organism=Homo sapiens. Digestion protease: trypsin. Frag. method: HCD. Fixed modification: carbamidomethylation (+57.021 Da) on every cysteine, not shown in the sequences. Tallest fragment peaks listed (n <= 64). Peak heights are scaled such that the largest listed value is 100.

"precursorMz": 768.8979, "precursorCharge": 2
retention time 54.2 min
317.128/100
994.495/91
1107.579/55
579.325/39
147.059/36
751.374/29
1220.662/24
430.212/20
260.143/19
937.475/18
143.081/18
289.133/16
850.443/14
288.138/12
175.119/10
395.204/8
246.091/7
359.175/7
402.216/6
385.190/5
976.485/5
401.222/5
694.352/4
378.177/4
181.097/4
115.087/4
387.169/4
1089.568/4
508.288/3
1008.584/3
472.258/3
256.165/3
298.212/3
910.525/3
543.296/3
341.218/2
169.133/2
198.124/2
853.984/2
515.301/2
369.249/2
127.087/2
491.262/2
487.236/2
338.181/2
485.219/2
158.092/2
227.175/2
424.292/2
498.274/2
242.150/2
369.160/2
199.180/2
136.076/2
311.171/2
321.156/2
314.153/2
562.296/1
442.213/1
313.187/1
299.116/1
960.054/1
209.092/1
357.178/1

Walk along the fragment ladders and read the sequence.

Precursor record: m/z 768.8979 | charge 2+ | neutral mass 1535.781 Da.

Take water plus a proton (19.018) as the start and read the y series from the C-terminus:
y1 175.119: +156.101 = R
y2 338.181: +163.062 = Y
y3 395.204: +57.023 = G
y4 508.288: +113.084 = L/I
y5 579.325: +71.037 = A
y6 694.352: +115.027 = D
y7 751.374: +57.022 = G
y8 850.443: +99.069 = V
y9 937.475: +87.032 = S
y10 994.495: +57.020 = G
y11 1107.579: +113.084 = L/I
y12 1220.662: +113.083 = L/I
How far from the last y ion to MH+? 316.13 = possibly C(+57.02) + R (order not shown)

b ladder from the N-terminus, baseline proton = 1.007:
b(n) 317.128: +316.121 = possibly C(+57.02) + R (order not shown)
b(n) 430.212: +113.084 = L/I
b(n) 543.296: +113.084 = L/I

Partial sequence: <gap 316.121>LLGSVGDALGYR. Any L could be I.

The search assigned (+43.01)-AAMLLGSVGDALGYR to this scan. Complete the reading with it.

(+43.01)-AAM accounts for the 316.121 gap (calc. 316.121).
Its calculated mass is 1535.777 Da, and the precursor gives 1535.781.

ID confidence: 98%
Identified fragments:
b3	317.128
y10	994.495
y11	1107.579
y5	579.325
y7	751.374
y12	1220.662
b4	430.212
y9	937.475
a3	289.133
y8	850.443
y1	175.119
y3	395.204
a4	402.216
y10-H2O	976.485
y6	694.352
y3-NH3	378.177
y11-H2O	1089.568
y4	508.288
b5	543.296
a5	515.301
y4-NH3	491.262
y2	338.181
a2	158.092
LL internal	227.175
ALG internal	242.150
LL-CO internal	199.180
imm Y	136.076
y2-NH3	321.156
y5-NH3	562.296
b3-H2O	299.116
GDAL internal	357.178